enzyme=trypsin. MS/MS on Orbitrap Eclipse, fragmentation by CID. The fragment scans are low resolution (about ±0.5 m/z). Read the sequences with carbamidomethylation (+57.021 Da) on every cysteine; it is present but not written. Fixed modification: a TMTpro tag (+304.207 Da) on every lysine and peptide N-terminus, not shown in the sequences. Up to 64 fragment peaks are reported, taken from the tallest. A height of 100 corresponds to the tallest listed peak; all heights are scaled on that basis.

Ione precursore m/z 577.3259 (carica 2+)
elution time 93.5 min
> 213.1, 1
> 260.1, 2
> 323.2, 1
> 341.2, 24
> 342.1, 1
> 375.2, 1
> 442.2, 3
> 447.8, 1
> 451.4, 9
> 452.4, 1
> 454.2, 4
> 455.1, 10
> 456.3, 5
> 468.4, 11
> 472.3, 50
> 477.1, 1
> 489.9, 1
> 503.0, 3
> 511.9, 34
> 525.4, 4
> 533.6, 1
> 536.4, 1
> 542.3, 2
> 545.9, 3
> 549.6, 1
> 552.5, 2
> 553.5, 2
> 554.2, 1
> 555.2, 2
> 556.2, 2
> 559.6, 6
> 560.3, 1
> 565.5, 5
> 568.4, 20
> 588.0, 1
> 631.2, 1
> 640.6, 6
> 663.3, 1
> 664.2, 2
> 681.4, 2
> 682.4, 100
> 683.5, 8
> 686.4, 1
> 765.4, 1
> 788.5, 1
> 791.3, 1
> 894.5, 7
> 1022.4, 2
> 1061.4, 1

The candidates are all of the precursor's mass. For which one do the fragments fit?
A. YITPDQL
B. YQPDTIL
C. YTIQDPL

A: YITPDQL. Series b and y, matched ions: 8 for A, 3 for B and 5 for C.

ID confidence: 0.99
What each peak is: y4 472.3, b1 468.4, b3 682.4, b5 894.5, y4-18 454.2, y4-17 455.1, a2 553.5, precursor-18^2 568.4, b3 13C 683.5